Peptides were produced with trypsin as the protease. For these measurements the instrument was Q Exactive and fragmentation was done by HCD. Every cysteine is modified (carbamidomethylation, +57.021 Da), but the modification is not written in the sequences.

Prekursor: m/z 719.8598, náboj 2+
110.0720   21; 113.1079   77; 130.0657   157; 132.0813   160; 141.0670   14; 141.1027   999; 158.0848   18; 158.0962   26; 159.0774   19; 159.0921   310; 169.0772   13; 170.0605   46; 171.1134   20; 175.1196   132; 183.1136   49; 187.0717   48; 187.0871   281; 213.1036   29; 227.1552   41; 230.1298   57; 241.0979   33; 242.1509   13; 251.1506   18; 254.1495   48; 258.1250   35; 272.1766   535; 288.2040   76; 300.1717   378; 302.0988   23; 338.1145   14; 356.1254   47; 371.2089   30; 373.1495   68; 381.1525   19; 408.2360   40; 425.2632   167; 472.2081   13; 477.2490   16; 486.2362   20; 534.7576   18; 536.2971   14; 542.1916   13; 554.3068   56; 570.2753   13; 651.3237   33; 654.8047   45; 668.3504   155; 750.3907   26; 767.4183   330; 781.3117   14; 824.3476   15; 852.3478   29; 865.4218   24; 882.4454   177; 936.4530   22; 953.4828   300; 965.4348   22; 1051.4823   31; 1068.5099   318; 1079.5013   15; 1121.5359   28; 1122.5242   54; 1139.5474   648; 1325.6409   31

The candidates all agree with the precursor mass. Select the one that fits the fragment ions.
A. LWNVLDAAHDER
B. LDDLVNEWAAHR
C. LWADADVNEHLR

LWADADVNEHLR, candidate C.

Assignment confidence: 0.99
Assigned peaks: 175.12 [y1], 288.20 [y2], 425.26 [y3], 554.31 [y4], 668.35 [y5], 767.42 [y6], 882.45 [y7], 953.48 [y8], 477.25 [y8++], 1068.51 [y9], 534.76 [y9++], 1139.55 [y10], 570.28 [y10++], 300.17 [b2], 371.21 [b3], 486.24 [b4], 408.24 [y3-NH3], 536.30 [y4-H2O], 651.32 [y5-NH3], 750.39 [y6-NH3], 865.42 [y7-NH3], 936.45 [y8-NH3], 1051.48 [y9-NH3], 1121.54 [y10-H2O], 1122.52 [y10-NH3], 654.80 [y11-NH3++], 272.18 [a2], 159.08 [int(AD-CO)], 187.07 [int(AD)], 230.13 [int(WA-CO)], 251.15 [int(HL)], 258.13 [int(WA)], 302.10 [int(DAD)], 373.15 [int(WAD)], 381.15 [int(NEH)], 110.07 [imm. H], 159.09 [imm. W]